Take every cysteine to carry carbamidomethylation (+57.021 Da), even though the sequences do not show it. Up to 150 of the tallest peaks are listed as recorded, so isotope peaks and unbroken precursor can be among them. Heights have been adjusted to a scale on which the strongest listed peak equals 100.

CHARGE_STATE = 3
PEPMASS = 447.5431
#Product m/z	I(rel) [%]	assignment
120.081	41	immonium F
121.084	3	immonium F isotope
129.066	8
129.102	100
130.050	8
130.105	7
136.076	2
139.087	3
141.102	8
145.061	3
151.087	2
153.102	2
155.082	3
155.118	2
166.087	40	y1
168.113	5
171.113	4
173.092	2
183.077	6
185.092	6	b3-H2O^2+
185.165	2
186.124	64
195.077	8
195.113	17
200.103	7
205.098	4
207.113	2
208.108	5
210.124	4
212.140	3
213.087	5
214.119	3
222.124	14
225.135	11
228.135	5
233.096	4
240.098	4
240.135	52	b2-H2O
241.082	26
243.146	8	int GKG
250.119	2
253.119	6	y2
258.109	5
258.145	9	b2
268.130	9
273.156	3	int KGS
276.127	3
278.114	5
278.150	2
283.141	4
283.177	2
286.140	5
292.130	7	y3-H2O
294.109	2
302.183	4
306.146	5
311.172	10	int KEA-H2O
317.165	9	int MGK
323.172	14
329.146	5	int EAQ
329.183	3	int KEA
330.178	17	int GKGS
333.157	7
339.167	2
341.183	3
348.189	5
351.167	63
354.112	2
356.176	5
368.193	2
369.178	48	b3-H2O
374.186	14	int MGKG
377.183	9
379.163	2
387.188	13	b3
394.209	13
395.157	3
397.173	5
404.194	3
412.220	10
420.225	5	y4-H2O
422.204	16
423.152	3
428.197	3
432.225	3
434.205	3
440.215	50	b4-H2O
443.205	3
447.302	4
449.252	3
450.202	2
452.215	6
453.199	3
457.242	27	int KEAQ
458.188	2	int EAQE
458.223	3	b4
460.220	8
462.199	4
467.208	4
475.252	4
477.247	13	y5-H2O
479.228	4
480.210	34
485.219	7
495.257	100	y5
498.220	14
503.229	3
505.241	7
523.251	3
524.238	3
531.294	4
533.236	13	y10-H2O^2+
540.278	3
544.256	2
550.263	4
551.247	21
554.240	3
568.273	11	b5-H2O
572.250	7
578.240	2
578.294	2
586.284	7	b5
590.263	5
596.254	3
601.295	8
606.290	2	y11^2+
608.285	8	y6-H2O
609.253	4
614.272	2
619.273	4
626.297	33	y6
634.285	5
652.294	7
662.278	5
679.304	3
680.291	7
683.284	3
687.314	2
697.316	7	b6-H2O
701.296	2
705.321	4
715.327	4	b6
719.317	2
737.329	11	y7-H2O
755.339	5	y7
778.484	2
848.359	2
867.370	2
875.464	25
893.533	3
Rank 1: EKEAQEMGKGSF
Match probability: 99%
Runners-up: n/a
Molecular formula: C56H89N15O21S | Bonds covered: 9 of 11 | Protein: Elongation factor 1-alpha (eef-1A.1, P53013) | Location: 43-54 | Measured neutral mass: 1339.607 Da

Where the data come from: The analysed material came from Caenorhabditis elegans. Sample conditions: strain: syp-4::ha(ie29); gfp::cosa-1(meIs8); genotype: HA-tagged SYP-4, GFP-tagged COSA-1; material: meiotic nuclei from germline; time: young adult (48 hours after L1); medium: peptone-enriched nematode growth medium with E. coli OP50; treatment: bait: anti-HA antibody (SYP-4::HA); extract: anti-HA immunoprecipitation, in-gel digestion. For digestion, chymotrypsin was used.